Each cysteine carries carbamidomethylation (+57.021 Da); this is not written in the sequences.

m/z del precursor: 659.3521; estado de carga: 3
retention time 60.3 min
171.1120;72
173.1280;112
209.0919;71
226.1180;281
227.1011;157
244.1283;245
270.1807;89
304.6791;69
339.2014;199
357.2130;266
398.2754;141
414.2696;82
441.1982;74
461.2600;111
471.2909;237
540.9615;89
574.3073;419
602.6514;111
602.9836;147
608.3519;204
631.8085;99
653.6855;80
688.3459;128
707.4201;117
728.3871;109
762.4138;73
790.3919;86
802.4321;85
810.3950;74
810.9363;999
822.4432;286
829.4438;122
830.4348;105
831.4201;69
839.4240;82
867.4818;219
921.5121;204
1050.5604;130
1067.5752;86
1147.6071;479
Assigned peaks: 414.2696 y4 | 471.2909 y5 +G | 608.3519 y6 +H | 304.6791 y6^2 | 707.4201 y7 +V | 822.4432 y8 +D | 921.5121 y9 +V | 461.2600 y9^2 | 1050.5604 y10 +E | 1147.6071 y11 +P | 574.3073 y11^2 | 839.4240 y16^2 | 602.6514 y17^3 +K | 171.1120 b2 +GL | 398.2754 b4 +KV | 728.3871 b7 +DTN | 829.4438 b8 +T | 209.0919 internal-PE-H2O | 227.1011 internal-PE | 441.1982 internal-PEVD | 602.9836 y17^3 M+1
Shortlist:
- GLKVDTNTPEVDVHGPGLK (confidence 99%)
Modifications: none
Calculated mass: 1975.0375 Da
Mass error: -1.5 ppm
Cleavages seen: 12 of 18
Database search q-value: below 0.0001
Neutral mass: 1975.034 Da

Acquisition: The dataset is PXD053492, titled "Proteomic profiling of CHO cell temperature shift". The sample was taken from Cricetulus griseus. The sample: strain: CHO-K1 (monoclonal antibody producing); material: cells; medium: SFM-II; treatment: 37 °C (no shift). Digestion: trypsin. These are HCD spectra acquired on Orbitrap Eclipse.